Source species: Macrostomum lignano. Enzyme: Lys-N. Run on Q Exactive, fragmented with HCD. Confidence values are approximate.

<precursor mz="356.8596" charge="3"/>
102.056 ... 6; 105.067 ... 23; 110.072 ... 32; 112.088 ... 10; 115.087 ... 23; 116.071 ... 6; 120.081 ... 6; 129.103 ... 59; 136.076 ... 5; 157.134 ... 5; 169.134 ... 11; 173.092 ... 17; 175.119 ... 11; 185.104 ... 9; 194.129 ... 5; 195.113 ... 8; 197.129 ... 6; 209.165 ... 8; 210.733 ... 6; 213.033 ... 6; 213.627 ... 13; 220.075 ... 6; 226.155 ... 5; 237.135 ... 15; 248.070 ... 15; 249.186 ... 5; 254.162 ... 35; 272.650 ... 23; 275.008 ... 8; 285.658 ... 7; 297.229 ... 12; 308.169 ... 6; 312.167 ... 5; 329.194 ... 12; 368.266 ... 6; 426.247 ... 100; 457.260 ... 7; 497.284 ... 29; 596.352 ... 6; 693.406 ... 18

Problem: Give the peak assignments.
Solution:
y2 +PG 173.092
y3 +R 329.194
y4 +P 426.247
y4^2 213.627
y5 +A 497.284
y6 +V 596.352
y7 +P 693.406
b2 +SC[Carbamidomethyl] 248.070
y3-17 312.167
a2 220.075
Imm-R-17 112.088

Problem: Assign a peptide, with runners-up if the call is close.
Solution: {"SC[Carbamidomethyl]KPVAPRPG": 0.99}

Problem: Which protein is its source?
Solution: VWFA domain-containing protein (A0A1I8J3N9), residues 220 to 229; it is shared, with other genes numbering 8.

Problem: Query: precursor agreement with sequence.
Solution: The computed m/z is 356.8588; the error is therefore +2.2 ppm.

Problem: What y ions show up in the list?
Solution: y2, y3, y4, y5, y6 and y7.

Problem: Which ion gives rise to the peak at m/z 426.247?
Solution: The annotation at m/z 426.247 is y4, which stands for the last 4 residues (PRPG), charge 1+.